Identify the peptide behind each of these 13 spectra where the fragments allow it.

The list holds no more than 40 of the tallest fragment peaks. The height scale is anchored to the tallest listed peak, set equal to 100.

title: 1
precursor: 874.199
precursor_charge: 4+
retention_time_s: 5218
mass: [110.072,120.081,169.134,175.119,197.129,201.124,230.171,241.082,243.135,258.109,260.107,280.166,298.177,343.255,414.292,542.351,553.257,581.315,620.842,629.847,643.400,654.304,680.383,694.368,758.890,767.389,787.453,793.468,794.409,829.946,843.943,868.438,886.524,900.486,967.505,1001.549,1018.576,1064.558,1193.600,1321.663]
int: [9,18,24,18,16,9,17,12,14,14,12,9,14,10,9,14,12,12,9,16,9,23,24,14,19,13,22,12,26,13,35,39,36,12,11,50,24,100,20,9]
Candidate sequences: {"LAQTGSVDK[TMT6plex]EEEAVIIEMQEPVTLTFAC[Carbamidomethyl]R": "99%"}
Modifications: a TMT 6/10/11-plex tag on K9 and carbamidomethylation on C28
Residues the ladder does not order: L1-E10, I16-M18, F26-C28
Peak identities:
- y_9, 1064.558
- y_7, 868.438
- b_14++, 843.943
- b_13++, 794.409
- int PV-CO, 169.134
- y_5, 654.304
- y_10, 1193.600
- b_12++, 758.890
- immonium F, 120.081
- y_1, 175.119
- tag ion, 230.171
- b_10++, 629.847
- int PV, 197.129
- int QE, 258.109
- int PVT, 298.177
- int IE, 243.135
- b_11++, 694.368
- y_6, 767.389
- y_4, 553.257
- b_15++, 900.486
- int MQ, 260.107
- y_8, 967.505
- b_10-H2O++, 620.842
- y_11, 1321.663
- int VT, 201.124
- int PVT-H2O, 280.166

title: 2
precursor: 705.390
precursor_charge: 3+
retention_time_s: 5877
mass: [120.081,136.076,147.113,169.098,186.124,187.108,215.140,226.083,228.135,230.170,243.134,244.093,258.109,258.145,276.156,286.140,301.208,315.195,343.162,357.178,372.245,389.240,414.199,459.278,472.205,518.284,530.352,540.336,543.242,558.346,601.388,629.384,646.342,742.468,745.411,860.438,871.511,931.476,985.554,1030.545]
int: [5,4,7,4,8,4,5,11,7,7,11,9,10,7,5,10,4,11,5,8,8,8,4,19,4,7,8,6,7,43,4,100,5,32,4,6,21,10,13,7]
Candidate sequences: unassigned

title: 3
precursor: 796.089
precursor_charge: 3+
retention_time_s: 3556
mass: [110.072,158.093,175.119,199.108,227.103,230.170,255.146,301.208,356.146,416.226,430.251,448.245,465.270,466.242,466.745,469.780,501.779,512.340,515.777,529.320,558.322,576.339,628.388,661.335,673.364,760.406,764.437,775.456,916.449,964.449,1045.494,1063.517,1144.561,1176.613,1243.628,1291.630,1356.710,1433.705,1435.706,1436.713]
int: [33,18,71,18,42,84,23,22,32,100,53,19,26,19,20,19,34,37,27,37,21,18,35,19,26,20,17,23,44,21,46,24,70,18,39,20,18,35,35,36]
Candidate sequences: {"M[Oxidation]AK[TMT6plex]PEEVLVVENENGEVVR": "99%"}
Modifications: oxidation on M1 and a TMT 6/10/11-plex tag on K3
Residues the ladder does not order: M1-K3, P4-E6, N12-E13, N14-V18
Peak identities:
- tag ion, 230.170
- y_1, 175.119
- y_10, 1144.561
- y_9, 1045.494
- y_8, 916.449
- y_11, 1243.628
- b_3-CH4SO, 512.340
- int PEE, 356.146
- b_7++, 515.777
- y_6, 673.364
- b_3-H2O, 558.322
- b_6++ isotope, 466.745
- b_6++, 466.242
- y_1-NH3, 158.093
- b_3, 576.339
- y_12, 1356.710

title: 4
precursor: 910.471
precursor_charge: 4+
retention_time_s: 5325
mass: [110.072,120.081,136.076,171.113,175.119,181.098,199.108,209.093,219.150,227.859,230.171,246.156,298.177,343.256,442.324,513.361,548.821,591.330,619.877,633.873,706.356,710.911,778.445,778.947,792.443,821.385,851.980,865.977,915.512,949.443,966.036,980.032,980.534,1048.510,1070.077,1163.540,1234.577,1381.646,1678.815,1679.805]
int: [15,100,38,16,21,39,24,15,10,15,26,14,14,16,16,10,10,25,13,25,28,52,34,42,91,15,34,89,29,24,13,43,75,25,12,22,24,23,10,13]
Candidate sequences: {"[TMT6plex]-LVAGGSRPEGLPGYFVQ[Deamidated]PTVFADVQDDMTIAR with an M+2 precursor": "90%"}
Modifications: a TMT 6/10/11-plex tag on the N-terminus and deamidation on Q17
Residues the ladder does not order: G4-E9, G10-L11, P12-G13, P18-V20, M28-I30
Peak identities:
- immonium F, 120.081
- b_14++, 792.443
- b_15++, 865.977
- b_17++ isotope, 980.534
- b_13++, 710.911
- b_17++, 980.032
- int PT-H2O, 181.098
- immonium Y, 136.076
- b_16++, 915.512
- y_6, 706.356
- tag ion, 230.171
- b_11++, 633.873
- y_5, 591.330
- y_9, 1048.510
- y_11, 1234.577
- y_8, 949.443
- int PT, 199.108
- y_12, 1381.646
- y_10, 1163.540
- y_1, 175.119
- b_2, 442.324
- b_1, 343.256
- int VA, 171.113
- y_7, 821.385
- y_2, 246.156
- int PTV, 298.177
- y_15 isotope, 1679.805
- b_19-H2O++, 1070.077
- b_9++, 548.821
- b_3, 513.361
- y_15, 1678.815

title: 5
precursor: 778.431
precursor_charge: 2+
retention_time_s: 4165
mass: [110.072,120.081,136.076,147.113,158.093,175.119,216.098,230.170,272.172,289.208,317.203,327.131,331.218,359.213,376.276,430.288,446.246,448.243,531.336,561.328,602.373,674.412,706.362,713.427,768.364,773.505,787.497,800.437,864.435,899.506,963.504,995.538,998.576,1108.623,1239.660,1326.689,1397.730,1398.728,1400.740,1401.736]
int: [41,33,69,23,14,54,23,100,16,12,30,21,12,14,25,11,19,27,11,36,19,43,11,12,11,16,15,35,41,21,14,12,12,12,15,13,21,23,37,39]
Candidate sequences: {"[TMT6plex]-SMLLLSQYSQR with an M+1 precursor": "99%"}
Modifications: a TMT 6/10/11-plex tag on the N-terminus
Residues the ladder does not order: S6-Q10
Peak identities:
- tag ion, 230.170
- immonium Y, 136.076
- y_1, 175.119
- b_4, 674.412
- b_3, 561.328
- b_1, 317.203
- b_2, 448.243
- b_5, 787.497
- y_1-NH3, 158.093
- a_1, 289.208
- y_6, 768.364

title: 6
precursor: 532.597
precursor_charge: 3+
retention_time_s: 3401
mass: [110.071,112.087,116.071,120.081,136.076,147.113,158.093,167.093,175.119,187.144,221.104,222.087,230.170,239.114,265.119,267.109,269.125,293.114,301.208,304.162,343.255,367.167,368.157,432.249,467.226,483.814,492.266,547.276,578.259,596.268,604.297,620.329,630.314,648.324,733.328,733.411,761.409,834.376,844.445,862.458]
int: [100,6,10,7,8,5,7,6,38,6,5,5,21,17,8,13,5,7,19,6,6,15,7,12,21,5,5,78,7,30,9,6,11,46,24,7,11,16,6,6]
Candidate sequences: {"[TMT6plex]-AMDTLTHEYER with an M+1 precursor": "99%"}
Modifications: a TMT 6/10/11-plex tag on the N-terminus
Residues the ladder does not order: none
Peak identities:
- immonium H, 110.071
- b_3, 547.276
- b_4, 648.324
- y_1, 175.119
- y_4, 596.268
- y_5, 733.328
- y_3, 467.226
- tag ion, 230.170
- b_1, 301.208
- int TH, 239.114
- y_6, 834.376
- y_5++, 367.167
- int HE, 267.109
- b_2, 432.249
- b_4-H2O, 630.314
- b_5, 761.409
- int EY-CO, 265.119
- immonium Y, 136.076
- y_4-H2O, 578.259
- y_1-NH3, 158.093
- int THE, 368.157
- a_5, 733.411
- int EY, 293.114
- a_4, 620.329
- immonium R-NH3, 112.087
- b_6-H2O, 844.445
- b_6, 862.458
- y_2, 304.162
- int TH-H2O, 221.104

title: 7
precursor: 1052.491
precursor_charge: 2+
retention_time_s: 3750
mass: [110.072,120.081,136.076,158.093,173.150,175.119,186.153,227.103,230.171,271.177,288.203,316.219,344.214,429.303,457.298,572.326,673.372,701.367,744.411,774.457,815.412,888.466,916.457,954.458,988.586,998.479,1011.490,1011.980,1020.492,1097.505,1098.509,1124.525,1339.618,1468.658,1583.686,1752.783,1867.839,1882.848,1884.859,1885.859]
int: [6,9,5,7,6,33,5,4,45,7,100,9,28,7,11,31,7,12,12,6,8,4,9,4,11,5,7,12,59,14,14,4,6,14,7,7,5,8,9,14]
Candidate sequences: {"[TMT6plex]-NLDENTM[Oxidation]SC[Carbamidomethyl]FVSGDIR with an M+1 precursor": "99%"}
Modifications: a TMT 6/10/11-plex tag on the N-terminus, oxidation on M7 and carbamidomethylation on C9
Residues the ladder does not order: M7-D14
Peak identities:
- y_2, 288.203
- tag ion, 230.171
- y_1, 175.119
- b_3, 572.326
- b_1, 344.214
- b_4, 701.367
- b_2, 457.298
- immonium F, 120.081
- a_1, 316.219
- b_6, 916.457
- b_5, 815.412
- a_2, 429.303
- y_1-NH3, 158.093
- a_4, 673.372
- y_2-NH3, 271.177
- a_6, 888.466

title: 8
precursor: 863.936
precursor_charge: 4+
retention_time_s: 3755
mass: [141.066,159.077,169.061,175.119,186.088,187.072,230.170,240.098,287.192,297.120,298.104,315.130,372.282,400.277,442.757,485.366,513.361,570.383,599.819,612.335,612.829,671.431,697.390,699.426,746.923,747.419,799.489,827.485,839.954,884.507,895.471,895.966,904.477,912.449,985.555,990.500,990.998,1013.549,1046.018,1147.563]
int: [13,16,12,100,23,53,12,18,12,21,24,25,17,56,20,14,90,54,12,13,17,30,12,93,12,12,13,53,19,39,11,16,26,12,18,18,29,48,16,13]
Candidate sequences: {"[TMT6plex]-GLIGEQGEQGEQGDEGEVGIP[Oxidation]GRLENLRDR": "30%", "something else": "70%"}
Peak identities:
- y_1, 175.119
- b_5, 699.426
- b_3, 513.361
- b_2, 400.277
- b_4, 570.383
- int GE, 187.072
- b_6, 827.485
- b_8, 1013.549
- b_7, 884.507
- a_5, 671.431
- y_18-NH3++, 990.998
- y_16-H2O++, 904.477
- int GEQ, 315.130
- int QG, 186.088
- int GEQ-H2O, 297.120
- y_15-H2O++, 839.954
- a_8, 985.555
- y_18-H2O++, 990.500
- y_10-NH3++, 612.829
- a_2, 372.282
- int GE-CO, 159.077
- a_3, 485.366
- y_10-H2O++, 612.335
- a_6, 799.489
- y_21-H2O++, 1147.563
- y_13-NH3++, 747.419
- y_12-H2O++, 697.390
- int GE-H2O, 169.061
- b_1, 287.192
- tag ion, 230.170
- y_13-H2O++, 746.923

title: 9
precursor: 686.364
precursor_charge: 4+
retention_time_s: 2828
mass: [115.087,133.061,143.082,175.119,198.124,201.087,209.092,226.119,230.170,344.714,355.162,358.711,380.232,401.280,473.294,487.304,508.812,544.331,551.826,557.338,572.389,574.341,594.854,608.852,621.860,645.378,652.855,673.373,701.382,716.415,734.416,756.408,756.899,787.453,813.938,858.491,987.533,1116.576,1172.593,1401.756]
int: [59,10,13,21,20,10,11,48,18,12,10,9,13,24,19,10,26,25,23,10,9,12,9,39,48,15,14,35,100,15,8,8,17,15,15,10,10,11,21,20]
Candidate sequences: {"SK[TMT6plex]EAAAAEEPQPSDEGDVVAK[TMT6plex]R": "99%"}
Modifications: a TMT 6/10/11-plex tag on K2 and a TMT 6/10/11-plex tag on K21
Residues the ladder does not order: S1-E3, P10-Q11, S13-D14, G16-D17, V18-K21
Peak identities:
- y_11++, 701.382
- int AA-CO, 115.087
- int PQ, 226.119
- y_5++, 401.280
- y_8++, 551.826
- y_1, 175.119
- y_11, 1401.756
- int PQ-CO, 198.124
- tag ion, 230.170
- y_12-NH3++, 756.899
- b_5, 716.415
- b_6, 787.453
- y_13++, 813.938
- b_4, 645.378
- y_10++, 652.855
- int AA, 143.082
- b_3, 574.341
- b_9, 1116.576
- b_8, 987.533
- int EPQ, 355.162
- b_7, 858.491
- int EA, 201.087
- y_7++, 487.304
- b_5++, 358.711
- y_12-H2O++, 756.408

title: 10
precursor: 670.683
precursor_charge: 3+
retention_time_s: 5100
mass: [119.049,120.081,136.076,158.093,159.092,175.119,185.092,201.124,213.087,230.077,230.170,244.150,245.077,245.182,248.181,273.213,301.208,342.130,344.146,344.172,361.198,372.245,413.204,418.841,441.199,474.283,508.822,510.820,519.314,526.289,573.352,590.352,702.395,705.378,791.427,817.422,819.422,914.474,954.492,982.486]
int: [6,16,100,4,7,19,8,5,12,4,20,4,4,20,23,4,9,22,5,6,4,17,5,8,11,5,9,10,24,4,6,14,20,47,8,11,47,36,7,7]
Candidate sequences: {"[TMT6plex]-AAFADNYLPDEVLWR with an M+1 precursor": "99%"}
Modifications: a TMT 6/10/11-plex tag on the N-terminus
Residues the ladder does not order: none
Peak identities:
- immonium Y, 136.076
- b_6, 819.422
- b_5, 705.378
- y_7, 914.474
- b_3, 519.314
- int PDE, 342.130
- tag ion, 230.170
- y_5, 702.395
- y_1, 175.119
- b_2, 372.245
- immonium F, 120.081
- b_4, 590.352
- int PD, 213.087
- int PDEV, 441.199
- y_6, 817.422
- b_1, 301.208
- a_6, 791.427
- int PD-CO, 185.092
- immonium W, 159.092
- a_7, 954.492
- b_7, 982.486
- y_2-NH3, 344.172
- y_4, 573.352
- y_3, 474.283
- int DEV, 344.146
- y_2, 361.198
- int DE, 245.077
- int DN, 230.077
- a_1, 273.213
- y_1-NH3, 158.093

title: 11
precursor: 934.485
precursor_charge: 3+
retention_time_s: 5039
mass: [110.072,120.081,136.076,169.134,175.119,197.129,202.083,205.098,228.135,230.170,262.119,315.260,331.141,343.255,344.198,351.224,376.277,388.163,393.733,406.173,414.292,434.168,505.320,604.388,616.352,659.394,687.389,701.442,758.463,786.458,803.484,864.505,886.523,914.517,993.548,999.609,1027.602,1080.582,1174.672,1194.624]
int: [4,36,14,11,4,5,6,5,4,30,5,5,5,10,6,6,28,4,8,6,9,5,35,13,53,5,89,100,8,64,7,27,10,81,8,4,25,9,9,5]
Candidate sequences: {"[TMT6plex]-IASDAVQIFGGN[Deamidated]GFNSEYPVEK[TMT6plex]": "90%"}
Modifications: a TMT 6/10/11-plex tag on the N-terminus, deamidation on N12 and a TMT 6/10/11-plex tag on K22
Residues the ladder does not order: S3-D4, G10-F14
Peak identities:
- y_4, 701.442
- b_5, 687.389
- b_7, 914.517
- b_6, 786.458
- b_4, 616.352
- immonium F, 120.081
- y_2, 505.320
- tag ion, 230.170
- y_1, 376.277
- y_5, 864.505
- b_8, 1027.602
- immonium Y, 136.076
- y_3, 604.388
- int PV-CO, 169.134
- a_7, 886.523
- b_1, 343.255
- b_9, 1174.672
- y_7, 1080.582
- b_2, 414.292
- y_6, 993.548
- a_6, 758.463
- y_4++, 351.224
- int GFNS, 406.173
- int NS, 202.083
- y_8, 1194.624
- int PV, 197.129
- int N[Deamidated]GFN, 434.168
- a_1, 315.260
- a_5, 659.394
- int FN, 262.119
- int FG, 205.098
- int VQ, 228.135
- a_8, 999.609

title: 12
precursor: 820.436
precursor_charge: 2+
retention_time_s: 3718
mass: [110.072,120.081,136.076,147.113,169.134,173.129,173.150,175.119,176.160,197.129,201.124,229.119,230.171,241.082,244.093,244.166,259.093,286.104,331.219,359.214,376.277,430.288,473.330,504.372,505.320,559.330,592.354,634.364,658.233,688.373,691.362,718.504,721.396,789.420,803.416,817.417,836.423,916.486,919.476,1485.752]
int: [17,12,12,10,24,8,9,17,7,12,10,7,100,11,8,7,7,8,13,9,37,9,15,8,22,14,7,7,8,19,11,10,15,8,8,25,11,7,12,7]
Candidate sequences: {"[TMT6plex]-EGFQLN[Deamidated]ESEK[TMT6plex]": "99%"}
Modifications: a TMT 6/10/11-plex tag on the N-terminus, deamidation on N6 and a TMT 6/10/11-plex tag on K10
Residues the ladder does not order: G2-Q4
Peak identities:
- tag ion, 230.171
- y_1, 376.277
- y_2, 505.320
- y_4, 721.396
- a_1, 331.219
- immonium F, 120.081
- b_6, 919.476
- b_4, 691.362
- y_5, 836.423
- b_1, 359.214
- y_3, 592.354

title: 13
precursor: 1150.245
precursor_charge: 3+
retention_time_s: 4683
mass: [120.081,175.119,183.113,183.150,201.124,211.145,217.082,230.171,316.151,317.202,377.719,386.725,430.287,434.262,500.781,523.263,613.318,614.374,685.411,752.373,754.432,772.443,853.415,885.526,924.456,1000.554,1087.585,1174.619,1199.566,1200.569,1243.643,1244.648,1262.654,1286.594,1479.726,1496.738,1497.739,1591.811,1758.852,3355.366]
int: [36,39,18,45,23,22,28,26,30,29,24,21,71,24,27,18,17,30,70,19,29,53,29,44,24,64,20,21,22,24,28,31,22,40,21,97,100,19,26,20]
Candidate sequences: {"[TMT6plex]-SLPSASLDSSSLSEVNFPLSSSTATTQNSFR with an M+2 precursor": "98%"}
Modifications: a TMT 6/10/11-plex tag on the N-terminus
Residues the ladder does not order: P3-S4, S11-F17, P18-L19, S21-T23, T26-Q27, N28-F30
Peak identities:
- y_14 isotope, 1497.739
- y_14, 1496.738
- b_2, 430.287
- b_5, 685.411
- b_8, 1000.554
- b_6, 772.443
- int LP-CO, 183.150
- b_7, 885.526
- y_12, 1286.594
- y_1, 175.119
- immonium F, 120.081
- b_11-H2O isotope, 1244.648
- int SLD, 316.151
- b_4, 614.374
- b_1, 317.202
- b_6-H2O, 754.432
- y_7, 853.415
- b_11-H2O, 1243.643
- int SE, 217.082
- tag ion, 230.171
- y_11 isotope, 1200.569
- y_8, 924.456
- int SL, 201.124
- int LP, 211.145
- y_11, 1199.566
- b_10, 1174.619
- b_9, 1087.585
- y_6, 752.373
- int SL-H2O, 183.113
- y_4, 523.263

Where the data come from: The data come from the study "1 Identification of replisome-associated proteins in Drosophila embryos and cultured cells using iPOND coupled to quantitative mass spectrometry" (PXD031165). The biological material was derived from Drosophila melanogaster. iPOND (isolation of proteins on nascent DNA) coupled to TMT quantitative proteomics was used to identify replication fork-associated proteins in post-MZT Drosophila embryos and cultured S2 cells. EdU pulse-labelled samples were compared with thymidine chase controls across biological replicates multiplexed in one TMT experiment per system. Sample details: extract: iPOND streptavidin pull-down of EdU-labelled nascent chromatin; multiplexed conditions: EdU pulse and thymidine chase replicates. The protein sample was treated with trypsin for digestion. Ion dissociation was performed by HCD.